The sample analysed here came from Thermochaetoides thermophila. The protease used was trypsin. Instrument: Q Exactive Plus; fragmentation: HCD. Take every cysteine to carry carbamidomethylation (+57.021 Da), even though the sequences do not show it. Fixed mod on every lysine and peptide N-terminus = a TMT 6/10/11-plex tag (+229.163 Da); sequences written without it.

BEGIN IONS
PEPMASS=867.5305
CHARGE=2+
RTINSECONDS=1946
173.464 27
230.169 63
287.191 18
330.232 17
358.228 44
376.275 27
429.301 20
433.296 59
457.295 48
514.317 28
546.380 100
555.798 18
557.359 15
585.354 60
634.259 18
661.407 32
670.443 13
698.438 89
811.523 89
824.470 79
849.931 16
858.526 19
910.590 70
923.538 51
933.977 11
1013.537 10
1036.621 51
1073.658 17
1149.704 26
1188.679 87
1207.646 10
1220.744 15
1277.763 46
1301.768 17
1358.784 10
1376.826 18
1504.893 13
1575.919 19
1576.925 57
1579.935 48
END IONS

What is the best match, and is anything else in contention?
* GAVGALLVYDIGK [very high]

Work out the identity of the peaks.
y(1)+ 376.275
y(2)+ 433.296
y(3)+ 546.380
y(4)+ 661.407
y(5)+ 824.470
y(6)+ 923.538
y(7)+ 1036.621
y(8)+ 1149.704
y(9)+ 1220.744
y(10)+ 1277.763
y(11)+ 1376.826
b(1)+ 287.191
b(2)+ 358.228
b(3)+ 457.295
b(4)+ 514.317
b(5)+ 585.354
b(6)+ 698.438
b(7)+ 811.523
b(8)+ 910.590
b(9)+ 1073.658
b(10)+ 1188.679
b(11)+ 1301.768
b(12)+ 1358.784
a(2)+ 330.232
a(3)+ 429.301
a(5)+ 557.359
a(6)+ 670.443
prec-H2O++ 858.526
whole tag 230.169

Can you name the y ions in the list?
y1, y2, y3, y4, y5, y6, y7, y8, y9, y10 and y11.